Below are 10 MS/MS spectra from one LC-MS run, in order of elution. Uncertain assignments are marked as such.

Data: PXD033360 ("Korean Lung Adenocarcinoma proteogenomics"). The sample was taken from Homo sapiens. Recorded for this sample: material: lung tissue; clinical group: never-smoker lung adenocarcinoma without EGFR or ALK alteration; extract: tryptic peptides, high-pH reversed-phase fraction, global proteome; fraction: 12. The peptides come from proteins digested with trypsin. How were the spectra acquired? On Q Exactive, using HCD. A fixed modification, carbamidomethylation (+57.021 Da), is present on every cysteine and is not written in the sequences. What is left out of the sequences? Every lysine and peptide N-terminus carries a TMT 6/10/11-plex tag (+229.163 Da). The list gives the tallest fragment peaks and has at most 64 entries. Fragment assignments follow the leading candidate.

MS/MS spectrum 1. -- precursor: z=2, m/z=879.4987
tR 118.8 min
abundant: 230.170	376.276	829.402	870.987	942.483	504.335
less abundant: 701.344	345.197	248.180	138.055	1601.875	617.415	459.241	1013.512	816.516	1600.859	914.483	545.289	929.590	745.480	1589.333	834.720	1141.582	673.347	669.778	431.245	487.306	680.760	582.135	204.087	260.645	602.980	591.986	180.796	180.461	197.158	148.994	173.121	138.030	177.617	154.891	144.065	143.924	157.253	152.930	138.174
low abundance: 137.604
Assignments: 230.170 [tag ion]; 345.197 [b1]; 376.276 [y1]; 431.245 [a2]; 459.241 [b2]; 487.306 [y2-NH3]; 504.335 [y2]; 545.289 [a3]; 617.415 [y3]; 673.347 [a4]; 701.344 [b4]; 745.480 [y4]; 816.516 [y5]; 829.402 [b5]; 870.987 [prec-NH3^2]; 929.590 [y6]; 942.483 [b6]; 1013.512 [b7]; 1141.582 [b8]
Possible sequences:
* N[Deamidated]NNQQLAQLQK: 0.99
Modified residues: deamidation on N1 | Elemental formula: C69[13C]8H130N20[15N]2O24 | Calculated monoisotopic mass: 1756.9837 Da | Precursor mass error: -0.5 ppm | Source protein: Nck-associated protein 1 (NCKAP1, Q9Y2A7) | Order not fixed by the main ion series: N3-Q4

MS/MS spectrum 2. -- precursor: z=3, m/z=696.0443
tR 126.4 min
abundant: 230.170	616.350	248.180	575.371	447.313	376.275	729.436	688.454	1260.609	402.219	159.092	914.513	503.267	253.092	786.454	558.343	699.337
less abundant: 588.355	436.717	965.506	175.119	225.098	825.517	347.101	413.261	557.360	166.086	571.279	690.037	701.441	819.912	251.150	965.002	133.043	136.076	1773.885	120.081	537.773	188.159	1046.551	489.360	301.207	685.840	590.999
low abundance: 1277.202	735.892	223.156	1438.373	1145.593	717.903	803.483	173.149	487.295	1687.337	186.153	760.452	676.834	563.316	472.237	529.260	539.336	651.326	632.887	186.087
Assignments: 133.043 [imm C(cam)]; 186.087 [GQ internal]; 223.156 [HL-CO internal]; 225.098 [DH-CO internal]; 230.170 [tag ion]; 251.150 [HL internal]; 253.092 [DH internal]; 347.101 [CAD internal]; 376.275 [y1]; 402.219 [b2]; 413.261 [y5^2]; 447.313 [y2]; 503.267 [b3]; 557.360 [y3-H2O]; 558.343 [y3-NH3]; 575.371 [y3]; 588.355 [a4]; 616.350 [b4]; 688.454 [y4]; 690.037 [prec-NH3^3]; 699.337 [b11^2]; 701.441 [a5]; 729.436 [b5]; 786.454 [b6]; 819.912 [b13^2]; 825.517 [y5]; 914.513 [b7]; 1260.609 [b10]
Possible sequences:
* GDTLIGQCADHLQAK with an M+1 precursor: 0.99
Modified residues: only the fixed ones | Elemental formula: C83[13C]8H151N23[15N]2O28S | Calculated monoisotopic mass: 2084.1090 Da | Source protein: Nesprin-1 (SYNE1, Q8NF91) | Order not fixed by the main ion series: G1-D2, C8-D10

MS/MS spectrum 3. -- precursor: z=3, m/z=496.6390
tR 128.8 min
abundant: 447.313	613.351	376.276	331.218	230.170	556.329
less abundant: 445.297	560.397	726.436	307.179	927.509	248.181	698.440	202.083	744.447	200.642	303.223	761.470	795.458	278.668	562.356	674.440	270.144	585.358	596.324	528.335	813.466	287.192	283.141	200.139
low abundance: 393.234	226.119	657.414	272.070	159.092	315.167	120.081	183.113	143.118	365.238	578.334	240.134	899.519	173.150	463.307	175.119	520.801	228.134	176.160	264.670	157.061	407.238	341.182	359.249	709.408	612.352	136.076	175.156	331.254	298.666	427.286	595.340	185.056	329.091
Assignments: 200.139 [NL-CO internal]; 202.083 [SN internal]; 226.119 [PQ internal]; 228.134 [NL internal]; 230.170 [tag ion]; 283.141 [PQG internal]; 303.223 [a1]; 315.167 [LSN internal]; 331.218 [b1]; 359.249 [y1-NH3]; 376.276 [y1]; 447.313 [y2]; 528.335 [a3]; 556.329 [b3]; 560.397 [y3]; 585.358 [a4]; 595.340 [b4-H2O]; 596.324 [b4-NH3]; 613.351 [b4]; 657.414 [y4-NH3]; 674.440 [y4]; 698.440 [a5]; 709.408 [b5-NH3]; 726.436 [b5]; 744.447 [y5-NH3]; 761.470 [y5]; 795.458 [b6-H2O]; 813.466 [b6]; 899.519 [a7]; 927.509 [b7]
Possible sequences:
* TPQGLSNLAK with an M+1 precursor: 0.99
Modified residues: only the fixed ones | Elemental formula: C60[13C]8H117N15[15N]2O19 | Calculated monoisotopic mass: 1485.8921 Da | Source protein: EKC/KEOPS complex subunit TP53RK (TP53RK, Q96S44) | Order not fixed by the main ion series: P2-Q3

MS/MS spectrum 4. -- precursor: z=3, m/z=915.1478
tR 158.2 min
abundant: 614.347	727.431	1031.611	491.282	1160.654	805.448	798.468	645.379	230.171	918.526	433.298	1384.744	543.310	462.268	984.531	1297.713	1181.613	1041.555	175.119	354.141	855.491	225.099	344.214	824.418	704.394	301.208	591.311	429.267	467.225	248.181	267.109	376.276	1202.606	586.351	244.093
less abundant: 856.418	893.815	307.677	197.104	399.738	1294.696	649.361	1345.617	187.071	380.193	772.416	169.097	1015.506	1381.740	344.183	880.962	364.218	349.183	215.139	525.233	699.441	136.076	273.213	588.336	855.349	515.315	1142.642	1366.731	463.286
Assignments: 175.119 [y1]; 187.071 [GE internal]; 197.104 [SH-CO internal]; 215.139 [IT internal]; 225.099 [SH internal]; 230.171 [tag ion]; 244.093 [GEG internal]; 267.109 [HE internal]; 273.213 [a1]; 301.208 [b1]; 344.183 [TLE internal]; 349.183 [y3]; 354.141 [SHE internal]; 380.193 [HEL internal]; 429.267 [b2]; 462.268 [y4]; 467.225 [ISHE internal]; 515.315 [a3]; 543.310 [b3]; 586.351 [a4]; 591.311 [y5]; 614.347 [b4]; 649.361 [y11^2]; 699.441 [a5]; 704.394 [y6]; 727.431 [b5]; 798.468 [b6]; 805.448 [y7]; 855.491 [b7]; 856.418 [b15^2]; 918.526 [y8]; 984.531 [b8]; 1031.611 [y9]; 1041.555 [b9]; 1142.642 [y10-H2O]; 1160.654 [y10]; 1181.613 [b11-CH4SO]; 1294.696 [b12-CH4SO]; 1297.713 [y11]; 1366.731 [y12-H2O]; 1384.744 [y12]
Possible sequences:
* AQNAIAGEGM[Oxidation]GISHELITLEISSR with an M+1 precursor: 0.99
Modified residues: oxidation on M10 | Elemental formula: C113[13C]4H197N32[15N]O40S | Calculated monoisotopic mass: 2741.4221 Da | Source protein: Interferon-induced GTP-binding protein Mx1 (MX1, P20591) | Order not fixed by the main ion series: M10-I12

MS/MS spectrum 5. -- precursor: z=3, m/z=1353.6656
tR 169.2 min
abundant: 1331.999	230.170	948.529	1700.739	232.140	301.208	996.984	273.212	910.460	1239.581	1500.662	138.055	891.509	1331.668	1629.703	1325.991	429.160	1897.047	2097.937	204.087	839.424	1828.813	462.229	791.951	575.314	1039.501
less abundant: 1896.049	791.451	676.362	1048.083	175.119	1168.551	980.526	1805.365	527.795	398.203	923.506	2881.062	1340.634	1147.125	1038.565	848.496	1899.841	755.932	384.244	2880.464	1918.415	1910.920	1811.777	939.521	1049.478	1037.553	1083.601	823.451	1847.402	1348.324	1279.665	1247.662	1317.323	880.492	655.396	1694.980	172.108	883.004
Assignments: 175.119 [y1]; 230.170 [tag ion]; 232.140 [y2]; 273.212 [a1]; 301.208 [b1]; 384.244 [b2-CH4SO]; 398.203 [PTAQ internal]; 462.229 [y4]; 575.314 [y5]; 655.396 [b5-CH4SO]; 676.362 [y6]; 823.451 [b13^2]; 839.424 [y7]; 910.460 [y8]; 923.506 [b15^2]; 980.526 [b16^2]; 1039.501 [y9]; 1049.478 [y19^2]; 1168.551 [y10]; 1239.581 [y11]; 1331.668 [prec-CH4SO^3]; 1331.999 [prec-CH4SO^3 isotope]; 1340.634 [y12]; 1500.662 [y13]; 1629.703 [y14]; 1694.980 [b14-CH4SO]; 1700.739 [y15]; 1805.365 [y33^2]; 1811.777 [y16-NH3]; 1828.813 [y16]; 1896.049 [b16-CH4SO]; 1897.047 [b16-CH4SO isotope]; 1899.841 [y17]; 2097.937 [y19]
Possible sequences:
* AM[Oxidation]ASINERPVIFALSNPTAQAECTAEEAYTLTEGR with an M+2 precursor: 0.70
* AM[Oxidation]ASINERPVIFALSN[Deamidated]PTAQAECTAEEAYTLTEGR with an M+1 precursor: 0.20
* AMASINERP[Oxidation]VIFALSNPTAQAECTAEEAYTLTEGR with an M+2 precursor: 0.10
Source protein: NAD-dependent malic enzyme, mitochondrial (ME2, P23368)

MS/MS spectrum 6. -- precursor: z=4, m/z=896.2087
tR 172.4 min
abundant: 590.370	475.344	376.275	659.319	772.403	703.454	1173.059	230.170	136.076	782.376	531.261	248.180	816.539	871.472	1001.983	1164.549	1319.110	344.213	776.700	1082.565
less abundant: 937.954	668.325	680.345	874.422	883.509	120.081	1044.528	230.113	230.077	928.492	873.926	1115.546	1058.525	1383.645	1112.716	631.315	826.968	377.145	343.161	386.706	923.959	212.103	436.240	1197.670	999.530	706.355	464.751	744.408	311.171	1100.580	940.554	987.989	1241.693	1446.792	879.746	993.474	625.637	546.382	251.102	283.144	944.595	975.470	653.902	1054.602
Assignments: 136.076 [imm Y]; 230.077 [ND internal]; 230.170 [tag ion]; 343.161 [LND internal]; 376.275 [y1]; 475.344 [y2]; 590.370 [y3]; 625.637 [b13^3]; 668.325 [b14^3]; 680.345 [b9^2]; 703.454 [y4]; 782.376 [b17^3]; 816.539 [y5]; 873.926 [b12^2]; 874.422 [b12^2 isotope]; 879.746 [b19^3]; 937.954 [b13^2]; 944.595 [y6]; 975.470 [b6]; 993.474 [b14-NH3^2]; 1001.983 [b14^2]; 1058.525 [b15^2]; 1115.546 [b16^2]; 1164.549 [b17-NH3^2]; 1173.059 [b17^2]; 1319.110 [b19^2]
Possible sequences:
* EREMAEIRDQMQQQLNDYEQLLDVK with an M+1 precursor: 0.98
Modified residues: only the fixed ones | Elemental formula: C146[13C]8H252N40[15N]2O51S2 | Calculated monoisotopic mass: 3579.8067 Da | Source protein: Lamin-B1 (LMNB1, P20700) | Order not fixed by the main ion series: E1-E6, I7-D9, Q10-Q12, Y18-E19

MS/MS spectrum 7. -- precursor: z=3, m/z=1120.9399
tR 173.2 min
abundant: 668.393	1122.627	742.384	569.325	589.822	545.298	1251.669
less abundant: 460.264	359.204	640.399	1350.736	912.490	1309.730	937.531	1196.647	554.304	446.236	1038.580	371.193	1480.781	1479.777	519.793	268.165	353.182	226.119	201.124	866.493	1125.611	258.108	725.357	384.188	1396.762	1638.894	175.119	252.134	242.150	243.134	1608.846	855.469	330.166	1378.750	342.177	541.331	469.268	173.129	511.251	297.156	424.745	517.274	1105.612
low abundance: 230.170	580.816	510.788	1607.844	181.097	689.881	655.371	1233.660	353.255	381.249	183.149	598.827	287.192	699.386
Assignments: 173.129 [LS-CO internal]; 175.119 [y1]; 201.124 [LS internal]; 226.119 [PQ internal]; 230.170 [tag ion]; 242.150 [LQ internal]; 243.134 [LE internal]; 258.108 [QE internal]; 268.165 [PLG internal]; 287.192 [b1]; 297.156 [PQA internal]; 330.166 [SLE internal]; 342.177 [y3-NH3]; 353.182 [ELQ-H2O internal]; 359.204 [y3]; 371.193 [ELQ internal]; 381.249 [PLGL internal]; 384.188 [PQAS internal]; 446.236 [y4]; 517.274 [y5]; 541.331 [a4]; 569.325 [b4]; 640.399 [a5]; 668.393 [b5]; 725.357 [y7-NH3]; 742.384 [y7]; 855.469 [y8]; 866.493 [b7]; 912.490 [y9]; 937.531 [b8]; 1038.580 [b9]; 1122.627 [y11]; 1125.611 [b10]; 1196.647 [b11]; 1233.660 [y12-H2O]; 1251.669 [y12]; 1309.730 [b12]; 1350.736 [y13]; 1378.750 [b13-H2O]; 1396.762 [b13]; 1479.777 [y14]; 1480.781 [y14 isotope]; 1607.844 [y15]; 1608.846 [y15 isotope]; 1638.894 [b15]
Possible sequences:
* GPGQVPTATSALSLELQEVEPLGLPQASPSR with an M+2 precursor: 0.98
Modified residues: only the fixed ones | Elemental formula: C144[13C]4H245N38[15N]O49 | Calculated monoisotopic mass: 3357.7983 Da | Source protein: Enhancer of mRNA-decapping protein 4 (EDC4, Q6P2E9) | Order not fixed by the main ion series: P2-Q4, P6-T7, L14-E15, P21-L22, P25-Q26, P29-S30

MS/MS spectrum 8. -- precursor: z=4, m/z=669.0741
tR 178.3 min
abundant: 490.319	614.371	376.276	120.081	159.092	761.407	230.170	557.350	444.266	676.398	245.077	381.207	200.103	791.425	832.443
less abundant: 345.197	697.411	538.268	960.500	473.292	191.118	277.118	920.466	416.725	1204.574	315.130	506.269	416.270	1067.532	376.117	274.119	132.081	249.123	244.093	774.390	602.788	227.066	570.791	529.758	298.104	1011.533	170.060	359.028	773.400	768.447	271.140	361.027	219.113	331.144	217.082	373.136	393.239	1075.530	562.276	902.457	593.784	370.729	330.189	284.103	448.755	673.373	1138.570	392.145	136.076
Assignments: 120.081 [imm F]; 159.092 [imm W]; 191.118 [AF-CO internal]; 200.103 [AQ internal]; 217.082 [DE-CO internal]; 219.113 [AF internal]; 227.066 [DE-H2O internal]; 230.170 [tag ion]; 244.093 [QD internal]; 245.077 [DE internal]; 249.123 [FE-CO internal]; 271.140 [AQA internal]; 277.118 [FE internal]; 315.130 [AQD internal]; 330.189 [y3-NH3^2]; 331.144 [MAQ internal]; 345.197 [b1]; 373.136 [QDE internal]; 376.117 [DEM internal]; 376.276 [y1]; 392.145 [FED internal]; 416.270 [a2]; 444.266 [b2]; 473.292 [y2-NH3]; 490.319 [y2]; 557.350 [b3]; 614.371 [b4]; 676.398 [y3]; 697.411 [b5-CH4SO]; 761.407 [b5]; 768.447 [b6-CH4SO]; 791.425 [y4]; 832.443 [b6]; 902.457 [y5-H2O]; 920.466 [y5]; 960.500 [b7]; 1011.533 [b8-CH4SO]; 1067.532 [y6]; 1075.530 [b8]; 1138.570 [y7]; 1204.574 [b9]
Possible sequences:
* DVLGM[Oxidation]AQDEMAQAFEDWNK with an M+1 precursor: 0.99
Modified residues: oxidation on M5 | Elemental formula: C110[13C]8H180N26[15N]2O38S2 | Calculated monoisotopic mass: 2671.2664 Da | Source protein: 6-phosphogluconate dehydrogenase, decarboxylating (PGD, P52209) | Order not fixed by the main ion series: M10-Q12

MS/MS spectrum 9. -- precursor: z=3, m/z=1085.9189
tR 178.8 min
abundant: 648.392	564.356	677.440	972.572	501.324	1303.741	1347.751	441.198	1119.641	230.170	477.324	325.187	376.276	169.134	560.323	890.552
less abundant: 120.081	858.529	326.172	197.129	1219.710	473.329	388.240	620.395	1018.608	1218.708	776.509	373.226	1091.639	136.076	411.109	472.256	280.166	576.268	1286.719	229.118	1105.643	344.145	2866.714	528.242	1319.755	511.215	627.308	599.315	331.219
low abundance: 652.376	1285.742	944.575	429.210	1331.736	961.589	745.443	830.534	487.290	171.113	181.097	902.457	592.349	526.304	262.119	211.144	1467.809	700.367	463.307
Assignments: 120.081 [imm F]; 136.076 [imm Y]; 169.134 [PV-CO internal]; 171.113 [GI internal]; 197.129 [PV internal]; 211.144 [PL internal]; 229.118 [VE internal]; 230.170 [tag ion]; 262.119 [NF internal]; 325.187 [PLN internal]; 326.172 [VEP internal]; 331.219 [b1]; 344.145 [VED internal]; 376.276 [y1]; 388.240 [b2]; 441.198 [PVED internal]; 472.256 [FPLN internal]; 473.329 [a3]; 477.324 [y2]; 501.324 [b3]; 528.242 [PTSGAN internal]; 564.356 [y3]; 620.395 [a4]; 648.392 [b4]; 652.376 [y11^2]; 677.440 [y4]; 700.367 [PLNFVE internal]; 745.443 [b5]; 776.509 [y5]; 830.534 [a6]; 858.529 [b6]; 890.552 [y6]; 944.575 [a7]; 961.589 [y7]; 972.572 [b7]; 1018.608 [y8]; 1091.639 [a8]; 1105.643 [y9]; 1119.641 [b8]; 1218.708 [b9]; 1219.710 [b9 isotope]; 1285.742 [y11-H2O]; 1286.719 [y11-NH3]; 1303.741 [y11]; 1319.755 [a10]; 1347.751 [b10]
Possible sequences:
* TGIFPLNFVEPVEDYPTSGANVLSTK with an M+2 precursor: 0.99
Modified residues: only the fixed ones | Elemental formula: C144[13C]8H235N31[15N]2O45 | Calculated monoisotopic mass: 3252.7324 Da | Source protein: SH3 domain-containing protein 19 (SH3D19, Q5HYK7) | Order not fixed by the main ion series: P11-Y15, P16-T17

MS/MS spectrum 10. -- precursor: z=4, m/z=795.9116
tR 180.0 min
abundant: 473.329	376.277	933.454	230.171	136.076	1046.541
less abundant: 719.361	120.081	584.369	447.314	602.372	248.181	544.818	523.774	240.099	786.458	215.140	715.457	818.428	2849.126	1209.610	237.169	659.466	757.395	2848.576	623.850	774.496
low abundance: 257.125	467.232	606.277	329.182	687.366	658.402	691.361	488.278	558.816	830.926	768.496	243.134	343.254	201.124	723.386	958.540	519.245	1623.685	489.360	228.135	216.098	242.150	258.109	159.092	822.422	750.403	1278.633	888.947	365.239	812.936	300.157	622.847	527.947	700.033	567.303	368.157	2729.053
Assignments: 136.076 [imm Y]; 201.124 [SL internal]; 215.140 [LQ[Deamidated]-CO internal]; 216.098 [SQ internal]; 228.135 [VGA internal]; 230.171 [tag ion]; 237.169 [y2^2]; 242.150 [QL internal]; 243.134 [LQ[Deamidated] internal]; 257.125 [GAAG internal]; 258.109 [Q[Deamidated]Q internal]; 300.157 [GEL internal]; 329.182 [SQL internal]; 376.277 [y1]; 473.329 [y2]; 519.245 [b2]; 602.372 [y3]; 606.277 [b3]; 691.361 [a4]; 715.457 [y4]; 719.361 [b4]; 818.428 [b5]; 933.454 [b6]; 958.540 [y7]; 1046.541 [b7]; 1209.610 [b8]; 1278.633 [b9-H2O]
Possible sequences:
* CESLVDIYSQLQ[Deamidated]QEVGAAGGELEPK with an M+1 precursor: 0.25
* CESLVDIYSQ[Deamidated]LQQEVGAAGGELEPK with an M+1 precursor: 0.20
* CESLVDIYSQLQQEVGAAGGELEPK with an M+2 precursor: 0.20
* CESLVDIYSQLQQ[Deamidated]EVGAAGGELEPK with an M+1 precursor: 0.20
The extra dalton could be deamidation or an isotope peak.
Source protein: Signal transducer and activator of transcription 6 (STAT6, P42226)